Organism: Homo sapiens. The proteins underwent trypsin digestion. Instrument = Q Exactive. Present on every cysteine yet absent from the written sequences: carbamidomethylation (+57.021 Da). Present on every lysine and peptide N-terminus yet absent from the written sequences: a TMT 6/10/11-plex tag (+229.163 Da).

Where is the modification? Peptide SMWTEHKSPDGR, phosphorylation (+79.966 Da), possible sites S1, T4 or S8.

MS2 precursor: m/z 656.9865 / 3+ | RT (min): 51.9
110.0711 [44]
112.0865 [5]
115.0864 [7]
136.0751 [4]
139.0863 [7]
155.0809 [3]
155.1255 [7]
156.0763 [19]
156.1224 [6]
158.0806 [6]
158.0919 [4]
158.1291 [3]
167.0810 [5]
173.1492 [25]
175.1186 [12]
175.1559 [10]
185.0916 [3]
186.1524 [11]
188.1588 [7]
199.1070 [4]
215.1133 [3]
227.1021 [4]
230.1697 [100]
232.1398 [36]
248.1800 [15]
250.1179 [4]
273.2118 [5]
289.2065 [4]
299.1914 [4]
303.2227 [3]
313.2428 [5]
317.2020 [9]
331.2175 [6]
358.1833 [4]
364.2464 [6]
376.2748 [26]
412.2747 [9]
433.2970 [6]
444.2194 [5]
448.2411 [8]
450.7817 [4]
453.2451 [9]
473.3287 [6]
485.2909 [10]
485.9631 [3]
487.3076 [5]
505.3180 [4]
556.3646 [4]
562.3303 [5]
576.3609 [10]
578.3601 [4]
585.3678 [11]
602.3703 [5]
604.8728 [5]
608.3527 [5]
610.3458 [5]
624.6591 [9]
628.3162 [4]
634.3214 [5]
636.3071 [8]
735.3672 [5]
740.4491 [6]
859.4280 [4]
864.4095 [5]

Result: site S8, SMWTEHKS(+79.97)PDGR. On the basis of b4 at 735.3672 and b5 at 864.4095, the site that fits is S8, not T4. Agreement with b1 at 317.2020, b2 at 448.2411 and b5 at 864.4095 is found for S8 but not for S1.

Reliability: 99%
Fragment assignments: imm. H at 110.0711 | imm. R-NH3 at 112.0865 | y1-NH3 at 158.0919 | y1 at 175.1186 | y2-NH3 at 215.1133 | cleaved tag at 230.1697 | y2 at 232.1398 | a1 at 289.2065 | b1 at 317.2020 | y4 at 444.2194 | b2 at 448.2411 | b3 at 634.3214 | b4 at 735.3672 | b5 at 864.4095